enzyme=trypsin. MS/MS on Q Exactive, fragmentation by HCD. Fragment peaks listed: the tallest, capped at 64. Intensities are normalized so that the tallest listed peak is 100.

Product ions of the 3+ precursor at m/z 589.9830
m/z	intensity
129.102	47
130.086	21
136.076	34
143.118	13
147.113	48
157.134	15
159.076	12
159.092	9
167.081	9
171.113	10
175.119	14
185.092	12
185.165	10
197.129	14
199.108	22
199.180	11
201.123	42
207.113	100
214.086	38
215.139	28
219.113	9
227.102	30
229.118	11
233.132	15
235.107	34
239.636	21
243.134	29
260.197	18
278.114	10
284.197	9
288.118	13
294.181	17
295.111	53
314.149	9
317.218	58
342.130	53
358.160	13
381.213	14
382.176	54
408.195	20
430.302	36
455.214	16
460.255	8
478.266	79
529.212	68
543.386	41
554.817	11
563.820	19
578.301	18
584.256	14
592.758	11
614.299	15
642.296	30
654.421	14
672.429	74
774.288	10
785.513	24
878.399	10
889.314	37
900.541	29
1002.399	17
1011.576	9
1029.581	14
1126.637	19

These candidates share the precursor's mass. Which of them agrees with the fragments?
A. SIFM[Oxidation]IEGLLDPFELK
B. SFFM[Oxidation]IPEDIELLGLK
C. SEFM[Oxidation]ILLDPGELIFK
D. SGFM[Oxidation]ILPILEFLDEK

Candidate B.

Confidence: high, 99%
Assignments: 207.113 is a2 | 672.429 is y6 | 529.212 is b4 | 317.218 is y3 | 382.176 is b3 | 342.130 is internal PED | 295.111 is internal FM[Oxidation] | 147.113 is y1 | 129.102 is y1-H2O | 201.123 is internal DI-CO | 543.386 is y5 | 430.302 is y4 | 235.107 is b2 | 642.296 is b5 | 227.102 is internal PE | 243.134 is internal IE | 900.541 is y8 | 215.139 is internal IE-CO | 785.513 is y7 | 199.108 is internal PE-CO | 130.086 is y1-NH3 | 408.195 is internal FM[Oxidation]I | 1126.637 is y10 | 563.820 is y10^2+ | 260.197 is y2 | 578.301 is b5-CH4SO | 455.214 is internal IPED | 614.299 is a5 | 654.421 is y6-H2O | 1029.581 is y9 | 584.256 is internal PEDIE | 358.160 is internal EDI | 143.118 is internal LG-CO | 229.118 is internal DI | 554.817 is y10-H2O^2+ | 171.113 is internal LG | 284.197 is internal LLG | 1011.576 is y9-H2O